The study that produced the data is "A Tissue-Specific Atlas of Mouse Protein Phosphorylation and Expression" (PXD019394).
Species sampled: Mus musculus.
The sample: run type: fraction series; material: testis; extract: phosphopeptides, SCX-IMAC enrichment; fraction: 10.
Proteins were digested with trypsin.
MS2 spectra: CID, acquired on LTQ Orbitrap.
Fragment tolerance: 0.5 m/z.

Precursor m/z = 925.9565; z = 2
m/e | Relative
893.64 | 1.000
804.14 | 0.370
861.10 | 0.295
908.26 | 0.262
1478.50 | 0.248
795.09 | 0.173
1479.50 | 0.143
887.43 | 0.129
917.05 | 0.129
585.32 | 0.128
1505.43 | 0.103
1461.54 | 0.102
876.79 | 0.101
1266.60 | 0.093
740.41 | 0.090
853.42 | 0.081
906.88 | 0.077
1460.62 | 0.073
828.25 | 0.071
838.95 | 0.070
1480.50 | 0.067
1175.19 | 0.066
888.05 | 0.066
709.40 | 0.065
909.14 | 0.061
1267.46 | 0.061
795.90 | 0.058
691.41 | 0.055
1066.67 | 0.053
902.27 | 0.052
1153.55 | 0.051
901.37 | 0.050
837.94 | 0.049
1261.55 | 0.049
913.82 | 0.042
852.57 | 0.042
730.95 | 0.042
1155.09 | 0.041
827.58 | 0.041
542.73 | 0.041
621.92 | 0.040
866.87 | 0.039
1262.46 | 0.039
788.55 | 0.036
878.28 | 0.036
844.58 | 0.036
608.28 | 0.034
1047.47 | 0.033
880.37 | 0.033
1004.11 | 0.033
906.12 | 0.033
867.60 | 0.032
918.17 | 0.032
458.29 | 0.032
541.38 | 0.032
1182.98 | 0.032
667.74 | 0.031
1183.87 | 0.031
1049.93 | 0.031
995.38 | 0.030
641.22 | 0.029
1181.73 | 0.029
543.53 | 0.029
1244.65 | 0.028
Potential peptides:
1. (ac)-SDKPDLSEVETFDKAK - confident, 99%
Modifications: acetylation on the N-terminus
Monoisotopic mass: 1849.8945 Da
Observed mass: 1849.898 Da
Residues whose order the peaks leave open: S1-D2, P4-D5, S7-E10, F12-D13, K14-K16
Explained peaks: 585.32: b5, 608.28: y5, 709.40: y6, 795.09: y14-H2O²⁺, 804.14: y14²⁺, 917.05: parent-H2O²⁺, 995.38: b9-H2O, 1153.55: y10, 1266.60: y11, 1267.46: y11+i, 1460.62: y13-H2O, 1461.54: y13-NH3, 1478.50: y13, 1479.50: y13+i, 1505.43: b13